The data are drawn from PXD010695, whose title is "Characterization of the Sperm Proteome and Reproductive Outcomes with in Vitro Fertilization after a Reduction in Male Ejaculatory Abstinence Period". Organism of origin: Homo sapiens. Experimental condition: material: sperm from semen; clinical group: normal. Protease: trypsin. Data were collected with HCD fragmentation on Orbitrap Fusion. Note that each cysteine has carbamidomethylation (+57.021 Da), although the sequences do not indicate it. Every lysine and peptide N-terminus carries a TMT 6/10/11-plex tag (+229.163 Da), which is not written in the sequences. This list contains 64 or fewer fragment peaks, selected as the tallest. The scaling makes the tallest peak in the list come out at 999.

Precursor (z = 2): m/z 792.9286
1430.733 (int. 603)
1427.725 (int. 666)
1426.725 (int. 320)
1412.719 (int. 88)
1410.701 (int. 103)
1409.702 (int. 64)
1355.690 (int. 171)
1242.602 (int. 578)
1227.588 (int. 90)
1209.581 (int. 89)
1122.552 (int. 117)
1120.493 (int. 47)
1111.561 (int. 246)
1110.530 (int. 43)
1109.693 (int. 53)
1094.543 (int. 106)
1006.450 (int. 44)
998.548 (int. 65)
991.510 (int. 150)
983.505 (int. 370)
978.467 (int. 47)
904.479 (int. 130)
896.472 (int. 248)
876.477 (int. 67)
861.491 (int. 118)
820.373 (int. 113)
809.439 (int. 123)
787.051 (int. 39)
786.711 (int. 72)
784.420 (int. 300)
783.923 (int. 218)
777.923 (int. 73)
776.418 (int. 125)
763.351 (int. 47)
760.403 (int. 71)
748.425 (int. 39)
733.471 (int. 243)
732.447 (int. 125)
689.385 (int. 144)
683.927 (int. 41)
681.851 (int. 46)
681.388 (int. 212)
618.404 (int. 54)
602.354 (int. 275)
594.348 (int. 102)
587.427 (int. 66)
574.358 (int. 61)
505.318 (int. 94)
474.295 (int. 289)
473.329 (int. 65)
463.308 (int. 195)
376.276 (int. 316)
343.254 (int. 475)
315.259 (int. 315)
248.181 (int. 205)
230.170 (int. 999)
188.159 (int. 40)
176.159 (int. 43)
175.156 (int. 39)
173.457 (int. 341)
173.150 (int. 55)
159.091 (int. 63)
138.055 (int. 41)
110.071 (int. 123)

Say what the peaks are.
cleaved tag	230.170
a1	315.259
b1	343.254
y1	376.276
y2	463.308
b2	474.295
a3	574.358
y3	594.348
b3	602.354
b4	689.385
a5	748.425
b5	776.418
precursor-18^2+	783.923
precursor-17^2+	784.420
y5	809.439
a6	876.477
y6	896.472
b6	904.479
y7	983.505
b7	991.510
y8-17	1094.543
y8	1111.561
b8	1122.552
b9	1209.581
y9	1242.602

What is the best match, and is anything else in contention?
  IMQSSQSMSK: confident, 99%

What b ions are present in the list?
b1, b2, b3, b4, b5, b6, b7, b8 and b9.